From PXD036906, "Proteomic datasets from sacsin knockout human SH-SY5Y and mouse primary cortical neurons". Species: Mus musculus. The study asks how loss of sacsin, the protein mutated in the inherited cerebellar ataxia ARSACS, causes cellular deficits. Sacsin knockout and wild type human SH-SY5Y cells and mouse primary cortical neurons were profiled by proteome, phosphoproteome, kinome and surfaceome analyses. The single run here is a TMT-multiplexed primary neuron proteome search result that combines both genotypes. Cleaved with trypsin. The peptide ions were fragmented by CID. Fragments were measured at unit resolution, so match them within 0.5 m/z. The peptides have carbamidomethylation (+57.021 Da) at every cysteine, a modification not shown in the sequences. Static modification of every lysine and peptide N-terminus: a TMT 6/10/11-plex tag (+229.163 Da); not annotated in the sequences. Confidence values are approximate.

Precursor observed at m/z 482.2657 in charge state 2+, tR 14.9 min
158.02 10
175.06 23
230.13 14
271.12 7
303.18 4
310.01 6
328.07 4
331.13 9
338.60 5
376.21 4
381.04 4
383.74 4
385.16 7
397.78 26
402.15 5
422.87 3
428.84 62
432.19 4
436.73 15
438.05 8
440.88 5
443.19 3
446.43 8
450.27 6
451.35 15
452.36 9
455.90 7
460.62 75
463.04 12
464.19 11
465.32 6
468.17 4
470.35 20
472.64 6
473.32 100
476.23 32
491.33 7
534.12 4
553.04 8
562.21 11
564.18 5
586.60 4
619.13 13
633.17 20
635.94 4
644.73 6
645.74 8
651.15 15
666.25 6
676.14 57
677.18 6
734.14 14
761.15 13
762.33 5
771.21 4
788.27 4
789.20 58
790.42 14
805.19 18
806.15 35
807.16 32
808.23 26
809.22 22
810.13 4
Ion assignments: 158.02 -> y1-NH3 | 175.06 -> y1 | 271.12 -> y2-NH3 | 303.18 -> a1 | 328.07 -> y3-NH3 | 331.13 -> b1 | 385.16 -> y4-NH3 | 402.15 -> y4 | 463.04 -> a2 | 534.12 -> a3 | 562.21 -> b3 | 619.13 -> b4 | 633.17 -> y6 | 676.14 -> b5 | 677.18 -> b5 13C | 771.21 -> b6-H2O | 789.20 -> b6
Proposed peptides:
1. TCAGGLR 75%
2. TCAGGIR 20%